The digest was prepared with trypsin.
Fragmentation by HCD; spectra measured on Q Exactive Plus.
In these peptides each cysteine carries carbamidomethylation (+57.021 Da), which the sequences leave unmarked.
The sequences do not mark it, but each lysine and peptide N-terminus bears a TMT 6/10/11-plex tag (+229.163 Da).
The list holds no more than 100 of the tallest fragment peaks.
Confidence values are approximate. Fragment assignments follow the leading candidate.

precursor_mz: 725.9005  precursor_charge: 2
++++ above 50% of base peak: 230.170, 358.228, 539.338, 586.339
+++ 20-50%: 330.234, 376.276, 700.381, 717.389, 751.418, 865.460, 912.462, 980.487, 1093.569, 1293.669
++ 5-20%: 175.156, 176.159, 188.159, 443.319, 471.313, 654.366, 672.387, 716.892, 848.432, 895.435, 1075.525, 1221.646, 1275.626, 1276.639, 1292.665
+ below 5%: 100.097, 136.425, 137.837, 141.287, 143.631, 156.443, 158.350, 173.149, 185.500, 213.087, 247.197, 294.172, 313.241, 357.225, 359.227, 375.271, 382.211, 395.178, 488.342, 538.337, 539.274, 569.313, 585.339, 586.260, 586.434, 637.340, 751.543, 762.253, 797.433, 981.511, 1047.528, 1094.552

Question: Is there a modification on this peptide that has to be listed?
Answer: No, none.

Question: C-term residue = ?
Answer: That is lysine (K).

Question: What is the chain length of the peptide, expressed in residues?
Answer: Residues: 8.

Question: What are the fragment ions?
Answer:
| m/z | ion |
|---|---|
| 213.087 | internal PD |
| 230.170 | cleaved tag |
| 330.234 | a1 |
| 358.228 | b1 |
| 376.276 | y1 |
| 443.319 | a2 |
| 471.313 | b2 |
| 539.338 | y2 |
| 569.313 | b3-NH3 |
| 586.339 | b3 |
| 637.340 | y3-NH3 |
| 654.366 | y3 |
| 672.387 | a4 |
| 700.381 | b4 |
| 716.892 | parent-H2O(2+) |
| 717.389 | parent-NH3(2+) |
| 751.418 | y4 |
| 797.433 | b5 |
| 848.432 | y5-NH3 |
| 865.460 | y5 |
| 895.435 | b6-NH3 |
| 912.462 | b6 |
| 980.487 | y6 |
| 1047.528 | a7 |
| 1075.525 | b7 |
| 1093.569 | y7 |

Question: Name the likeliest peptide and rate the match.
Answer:
1. QIDNPDYK, 99%